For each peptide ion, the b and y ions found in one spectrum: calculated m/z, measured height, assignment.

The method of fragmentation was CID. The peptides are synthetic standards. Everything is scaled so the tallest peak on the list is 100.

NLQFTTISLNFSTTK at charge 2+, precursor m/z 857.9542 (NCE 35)
[349.208, 9] = y(3);
[356.193, 9] = b(3);
[436.240, 12] = y(4);
[503.261, 11] = b(4);
[556.303, 2] = y(10) 2+;
[583.309, 11] = y(5);
[604.309, 8] = b(5);
[680.361, 2] = y(12) 2+;
[697.352, 40] = y(6);
[705.357, 8] = b(6);
[744.391, 32] = y(13) 2+;
[800.933, 31] = y(14) 2+;
[810.436, 27] = y(7);
[818.441, 18] = b(7);
[897.468, 100] = y(8);
[905.473, 5] = b(8);
[1010.552, 35] = y(9);
[1018.557, 6] = b(9);
[1111.599, 26] = y(10);
[1132.600, 8] = b(10);
[1212.647, 30] = y(11);
[1279.668, 12] = b(11);
[1359.715, 28] = y(12);
[1366.700, 6] = b(12);
[1487.774, 6] = y(13);
[1568.796, 4] = b(14)

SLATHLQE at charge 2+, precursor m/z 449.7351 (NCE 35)
[148.060, 19] = y(1);
[201.123, 37] = b(2);
[255.637, 1] = b(5) 2+;
[272.160, 6] = b(3);
[276.119, 5] = y(2);
[349.677, 4] = y(6) 2+;
[373.208, 2] = b(4);
[376.208, 20] = b(7) 2+;
[389.203, 4] = y(3);
[406.219, 3] = y(7) 2+;
[510.267, 4] = b(5);
[526.262, 3] = y(4);
[623.351, 9] = b(6);
[627.310, 15] = y(5);
[698.347, 100] = y(6);
[751.410, 58] = b(7)

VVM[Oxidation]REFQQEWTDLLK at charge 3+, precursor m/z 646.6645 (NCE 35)
[199.144, 4] = b(2);
[260.197, 4] = y(2);
[316.165, 2] = b(5) 2+;
[346.180, 3] = b(3);
[373.281, 4] = y(3);
[388.221, 3] = y(6) 2+;
[389.699, 3] = b(6) 2+;
[453.729, 19] = b(7) 2+;
[488.308, 8] = y(4);
[502.281, 3] = b(4);
[516.772, 8] = y(8) 2+;
[517.758, 32] = b(8) 2+;
[580.801, 6] = y(9) 2+;
[582.279, 55] = b(9) 2+;
[589.356, 24] = y(5);
[631.323, 13] = b(5);
[654.335, 1] = y(10) 2+;
[675.319, 14] = b(10) 2+;
[718.856, 1] = y(11) 2+;
[725.843, 8] = b(11) 2+;
[775.435, 55] = y(6);
[778.392, 13] = b(6);
[783.356, 7] = b(12) 2+;
[796.907, 16] = y(12) 2+;
[839.898, 7] = b(13) 2+;
[870.425, 100] = y(13) 2+;
[896.440, 13] = b(14) 2+;
[904.477, 31] = y(7);
[906.450, 20] = b(7);
[919.959, 5] = y(14) 2+;
[1032.536, 22] = y(8);
[1034.509, 7] = b(8);
[1160.595, 2] = y(9);
[1163.551, 5] = b(9)

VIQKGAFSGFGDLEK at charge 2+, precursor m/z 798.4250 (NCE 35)
[276.155, 2] = y(2);
[341.218, 13] = b(3);
[389.239, 9] = y(3);
[444.751, 1] = b(9) 2+;
[469.313, 4] = b(4);
[504.266, 3] = y(4);
[526.335, 4] = b(5);
[535.761, 1] = y(10) 2+;
[561.288, 9] = y(5);
[564.272, 3] = y(11) 2+;
[597.372, 11] = b(6);
[604.309, 3] = b(12) 2+;
[628.320, 10] = y(12) 2+;
[660.851, 2] = b(13) 2+;
[692.349, 15] = y(13) 2+;
[708.356, 6] = y(6);
[725.372, 4] = b(14) 2+;
[744.440, 14] = b(7);
[748.891, 13] = y(14) 2+;
[765.378, 25] = y(7);
[831.472, 5] = b(8);
[852.410, 25] = y(8);
[888.494, 2] = b(9);
[999.478, 37] = y(9);
[1035.562, 5] = b(10);
[1070.515, 17] = y(10);
[1092.584, 3] = b(11);
[1127.537, 100] = y(11);
[1207.611, 13] = b(12);
[1255.632, 22] = y(12);
[1320.695, 3] = b(13);
[1383.690, 4] = y(13);
[1449.737, 9] = b(14)

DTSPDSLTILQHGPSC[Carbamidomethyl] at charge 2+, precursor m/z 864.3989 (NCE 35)
[363.133, 4] = y(3);
[420.155, 6] = y(4);
[516.194, 1] = b(5);
[557.214, 18] = y(5);
[603.226, 2] = b(6);
[685.272, 12] = y(6);
[712.846, 100] = y(13) 2+;
[716.310, 12] = b(7);
[731.862, 2] = b(14) 2+;
[756.362, 41] = y(14) 2+;
[775.378, 10] = b(15) 2+;
[798.356, 67] = y(7);
[806.885, 3] = y(15) 2+;
[817.357, 8] = b(8);
[911.440, 22] = y(8);
[930.441, 15] = b(9);
[1012.488, 44] = y(9);
[1043.526, 12] = b(10);
[1125.572, 8] = y(10);
[1171.584, 5] = b(11);
[1212.604, 8] = y(11);
[1308.643, 5] = b(12);
[1327.631, 2] = y(12);
[1365.664, 5] = b(13);
[1424.684, 6] = y(13);
[1549.749, 3] = b(15)

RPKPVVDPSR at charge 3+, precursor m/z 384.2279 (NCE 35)
[175.119, 4] = y(1);
[180.106, 4] = y(3) 2+;
[237.619, 3] = y(4) 2+;
[240.158, 2] = b(4) 2+;
[254.161, 36] = b(2);
[262.151, 3] = y(2);
[287.153, 1] = y(5) 2+;
[289.692, 13] = b(5) 2+;
[339.227, 8] = b(6) 2+;
[359.204, 100] = y(3);
[396.740, 61] = b(7) 2+;
[449.261, 4] = y(8) 2+;
[474.231, 32] = y(4);
[479.309, 1] = b(4);
[488.782, 2] = b(9) 2+;
[497.788, 3] = y(9) 2+;
[573.299, 27] = y(5);
[578.377, 7] = b(5);
[672.367, 3] = y(6);
[677.446, 2] = b(6);
[769.420, 3] = y(7);
[792.473, 2] = b(7)

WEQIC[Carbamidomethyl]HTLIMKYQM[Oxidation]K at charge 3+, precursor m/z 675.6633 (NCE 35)
[294.148, 1] = y(2);
[316.129, 12] = b(2);
[357.186, 2] = y(5) 2+;
[422.207, 2] = y(3);
[422.706, 4] = y(6) 2+;
[427.684, 3] = b(6) 2+;
[444.188, 7] = b(3);
[478.208, 2] = b(7) 2+;
[479.248, 5] = y(7) 2+;
[534.750, 2] = b(8) 2+;
[535.790, 3] = y(8) 2+;
[557.272, 4] = b(4);
[585.270, 16] = y(4);
[586.314, 9] = y(9) 2+;
[591.292, 4] = b(9) 2+;
[654.844, 84] = y(10) 2+;
[656.812, 2] = b(10) 2+;
[713.365, 6] = y(5);
[720.860, 5] = b(11) 2+;
[734.859, 29] = y(11) 2+;
[791.401, 36] = y(12) 2+;
[802.392, 2] = b(12) 2+;
[844.406, 14] = y(6);
[854.361, 2] = b(6);
[855.430, 100] = y(13) 2+;
[866.421, 4] = b(13) 2+;
[919.952, 29] = y(14) 2+;
[939.939, 13] = b(14) 2+;
[955.409, 2] = b(7);
[957.490, 7] = y(7);
[1068.493, 4] = b(8);
[1070.574, 2] = y(8);
[1181.577, 2] = b(9);
[1312.618, 1] = b(10)